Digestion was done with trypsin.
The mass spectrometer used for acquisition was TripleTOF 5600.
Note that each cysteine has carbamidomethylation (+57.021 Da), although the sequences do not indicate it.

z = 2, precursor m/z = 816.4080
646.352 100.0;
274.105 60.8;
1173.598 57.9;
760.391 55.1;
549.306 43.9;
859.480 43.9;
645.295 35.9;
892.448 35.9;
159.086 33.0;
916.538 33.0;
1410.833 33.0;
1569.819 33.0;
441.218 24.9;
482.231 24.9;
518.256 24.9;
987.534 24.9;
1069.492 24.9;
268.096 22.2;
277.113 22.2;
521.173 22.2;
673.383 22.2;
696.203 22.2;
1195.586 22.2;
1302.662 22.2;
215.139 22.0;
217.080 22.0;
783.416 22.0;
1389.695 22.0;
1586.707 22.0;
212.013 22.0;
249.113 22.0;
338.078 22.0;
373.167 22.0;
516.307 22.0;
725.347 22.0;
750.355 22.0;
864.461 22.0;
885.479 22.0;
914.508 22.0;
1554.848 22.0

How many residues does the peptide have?
14 residues long.

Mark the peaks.
a2 = 215.139 | y5 = 549.306 | b5 = 645.295 | y6 = 646.352 | y7 = 760.391 | y8 = 859.480 | y9 = 987.534 | y10 = 1173.598 | y11 = 1302.662 | y12 = 1389.695

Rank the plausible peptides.
ELSEWQVNPPTGFK [secure, 99%]